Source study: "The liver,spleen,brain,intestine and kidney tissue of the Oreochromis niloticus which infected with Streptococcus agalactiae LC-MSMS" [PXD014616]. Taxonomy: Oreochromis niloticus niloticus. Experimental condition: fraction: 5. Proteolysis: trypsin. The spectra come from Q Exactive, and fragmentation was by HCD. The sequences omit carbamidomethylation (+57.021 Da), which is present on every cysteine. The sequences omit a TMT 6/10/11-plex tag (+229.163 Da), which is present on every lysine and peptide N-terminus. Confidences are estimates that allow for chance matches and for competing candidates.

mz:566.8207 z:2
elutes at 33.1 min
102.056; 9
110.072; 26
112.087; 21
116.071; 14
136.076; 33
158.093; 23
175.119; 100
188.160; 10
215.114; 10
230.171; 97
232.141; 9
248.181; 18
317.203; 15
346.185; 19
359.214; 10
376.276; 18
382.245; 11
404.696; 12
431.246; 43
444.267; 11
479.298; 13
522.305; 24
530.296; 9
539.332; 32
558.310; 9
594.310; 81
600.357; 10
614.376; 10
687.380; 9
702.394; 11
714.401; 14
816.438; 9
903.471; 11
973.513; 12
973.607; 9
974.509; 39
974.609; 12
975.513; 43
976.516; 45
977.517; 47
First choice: SNYPPLGR (99%)
PTMs: only the fixed ones
Elemental formula: C48[13C]4H82N13[15N]O14
Calculated monoisotopic mass: 1131.6239 Da
Precursor error: +2.6 ppm
Matched intensity: 54%
Bonds covered: 5 of 7
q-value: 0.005
Neutral mass: 1131.627 Da
Peaks accounted for:
immonium R-NH3: 112.087
immonium Y: 136.076
y1-NH3: 158.093
y1: 175.119
y2-NH3: 215.114
whole tag: 230.171
y2: 232.141
b1: 317.203
b2: 431.246
y5-NH3: 522.305
y5: 539.332
precursor-NH3(2+): 558.310
b3: 594.310
y6: 702.394
y7: 816.438